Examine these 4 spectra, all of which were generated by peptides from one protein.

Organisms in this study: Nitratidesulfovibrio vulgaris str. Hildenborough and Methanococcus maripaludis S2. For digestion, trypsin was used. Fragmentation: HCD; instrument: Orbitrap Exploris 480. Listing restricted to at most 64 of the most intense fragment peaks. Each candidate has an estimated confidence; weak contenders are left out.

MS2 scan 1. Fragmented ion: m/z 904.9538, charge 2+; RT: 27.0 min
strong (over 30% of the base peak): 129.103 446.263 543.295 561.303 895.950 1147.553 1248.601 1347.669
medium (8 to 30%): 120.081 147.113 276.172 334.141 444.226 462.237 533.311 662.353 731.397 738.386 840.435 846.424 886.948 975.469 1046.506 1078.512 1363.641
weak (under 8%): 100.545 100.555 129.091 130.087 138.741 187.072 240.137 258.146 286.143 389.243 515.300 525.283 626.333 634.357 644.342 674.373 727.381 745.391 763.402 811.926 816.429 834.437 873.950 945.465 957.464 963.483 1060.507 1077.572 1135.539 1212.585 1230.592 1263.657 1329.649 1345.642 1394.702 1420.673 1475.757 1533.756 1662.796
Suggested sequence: EGFKVTTAEDGLDGLEK [0.99]
Peak identities: y1 147.113, y3 389.243, y4 446.263, y6 674.373, y7 731.397, y8 846.424, y9 975.469, y10 1046.506, y11 1147.553, y13 1347.669, y14 1475.757, y14²⁺ 738.386, y15²⁺ 811.926, y16²⁺ 840.435, b2 187.072, b3 334.141, b4 462.237, b5 561.303, b6 662.353, b7 763.402, b8 834.437, b9 963.483, b10 1078.512, b11 1135.539, b13 1363.641, b14 1420.673, b15 1533.756, b16 1662.796, y1-H2O 129.103, y1-NH3 130.087, y2-H2O 258.146, y9-H2O 957.464, y13-H2O 1329.649, b4-H2O 444.226, b5-H2O 543.295, b6-H2O 644.342, b7-H2O 745.391, b8-H2O 816.429, b9-H2O 945.465, b10-H2O 1060.507, b13-H2O 1345.642, a5 533.311, a6 634.357, prec-H2O²⁺ 895.950, internal-FK 276.172, internal-DGL 286.143, imm(F) 120.081

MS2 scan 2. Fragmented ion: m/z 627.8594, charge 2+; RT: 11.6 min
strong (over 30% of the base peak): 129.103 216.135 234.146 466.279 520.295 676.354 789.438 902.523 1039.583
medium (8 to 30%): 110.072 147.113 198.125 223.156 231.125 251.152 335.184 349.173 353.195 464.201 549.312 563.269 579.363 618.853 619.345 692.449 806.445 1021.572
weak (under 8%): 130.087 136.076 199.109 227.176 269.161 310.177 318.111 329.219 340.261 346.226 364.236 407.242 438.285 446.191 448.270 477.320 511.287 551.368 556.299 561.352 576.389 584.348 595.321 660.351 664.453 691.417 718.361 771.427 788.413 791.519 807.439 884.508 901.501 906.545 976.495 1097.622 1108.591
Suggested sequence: SKHILIVDDSK [0.99]
Peak identities: y1 147.113, y2 234.146, y3 349.173, y4 464.201, y5 563.269, y6 676.354, y7 789.438, y8 902.523, y9 1039.583, y9²⁺ 520.295, y10²⁺ 584.348, b2 216.135, b3 353.195, b4 466.279, b5 579.363, b6 692.449, b7 791.519, b8 906.545, b9 1021.572, b9²⁺ 511.287, y1-H2O 129.103, y1-NH3 130.087, y4-H2O 446.191, y7-H2O 771.427, y8-H2O 884.508, b2-H2O 198.125, b2-NH3 199.109, b3-H2O 335.184, b4-H2O 448.270, b5-H2O 561.352, a4 438.285, a5 551.368, a6 664.453, prec-H2O²⁺ 618.853, prec-NH3²⁺ 619.345, internal-HI-CO 223.156, internal-IL 227.176, internal-HI 251.152, internal-ILI 340.261, internal-HIL 364.236, internal-HILI 477.320, imm(H) 110.072

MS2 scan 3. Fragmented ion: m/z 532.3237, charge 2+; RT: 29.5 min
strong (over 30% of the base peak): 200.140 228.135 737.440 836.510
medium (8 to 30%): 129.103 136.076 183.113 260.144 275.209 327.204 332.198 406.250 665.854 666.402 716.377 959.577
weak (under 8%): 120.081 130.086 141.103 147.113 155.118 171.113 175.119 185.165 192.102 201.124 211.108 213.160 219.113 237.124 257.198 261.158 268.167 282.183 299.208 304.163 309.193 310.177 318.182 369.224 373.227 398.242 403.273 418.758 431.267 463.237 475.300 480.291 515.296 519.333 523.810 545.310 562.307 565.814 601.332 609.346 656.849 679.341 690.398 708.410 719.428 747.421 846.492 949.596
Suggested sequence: NLVAFIMKK [0.99]
Peak identities: y1 147.113, y2 275.209, y3 406.250, y4 519.333, y5 666.402, y6 737.440, y6²⁺ 369.224, y7 836.510, y7²⁺ 418.758, y8 949.596, y8²⁺ 475.300, b2 228.135, b3 327.204, b4 398.242, b5 545.310, y1-H2O 129.103, y1-NH3 130.086, y2-H2O 257.198, b2-NH3 211.108, b3-H2O 309.193, b3-NH3 310.177, a2 200.140, a3 299.208, prec-NH3²⁺ 523.810, internal-VA 171.113, internal-LV-CO 185.165, internal-LV 213.160, internal-AF 219.113, internal-MK 260.144, internal-VAF 318.182, internal-AFI 332.198, internal-IMK 373.227, internal-LVAF 431.267, internal-AFIM 463.237, imm(F) 120.081

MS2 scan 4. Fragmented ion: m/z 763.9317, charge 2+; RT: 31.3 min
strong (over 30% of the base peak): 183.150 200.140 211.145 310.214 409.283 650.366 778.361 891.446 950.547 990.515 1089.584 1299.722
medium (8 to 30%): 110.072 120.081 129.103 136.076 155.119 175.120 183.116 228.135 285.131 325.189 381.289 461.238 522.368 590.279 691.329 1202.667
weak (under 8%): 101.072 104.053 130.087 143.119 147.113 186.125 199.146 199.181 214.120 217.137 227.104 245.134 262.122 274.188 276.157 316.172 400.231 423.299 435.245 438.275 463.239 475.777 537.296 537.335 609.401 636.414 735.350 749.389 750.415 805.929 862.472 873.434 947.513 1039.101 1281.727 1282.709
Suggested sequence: NLPIVVLSTEGQEK [0.99]
Peak identities: y1 147.113, y2 276.157, y4 461.238, y5 590.279, y6 691.329, y7 778.361, y8 891.446, y9 990.515, y10 1089.584, y11 1202.667, y12 1299.722, y12²⁺ 650.366, b2 228.135, b3 325.189, b4 438.275, b6 636.414, y1-H2O 129.103, y1-NH3 130.087, y8-H2O 873.434, a2 200.140, internal-LP-CO 183.150, internal-VV 199.146, internal-LP 211.145, internal-PIV 310.214, internal-PIVV 409.283, internal-LPIV 423.299, internal-PIVVL 522.368, internal-PIVVLS 609.401, imm(Q) 101.072

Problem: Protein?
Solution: Chemotaxis protein CheY (cheY-2, Q72AC4, Nitratidesulfovibrio vulgaris).

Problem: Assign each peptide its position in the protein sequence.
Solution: SKHILIVDDSK (2-12), NLVAFIMKK (16-24), EGFKVTTAEDGLDGLEK (25-41), NLPIVVLSTEGQEK (77-90).

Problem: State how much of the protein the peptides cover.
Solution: Coverage by residue: 51 of 122 (42%).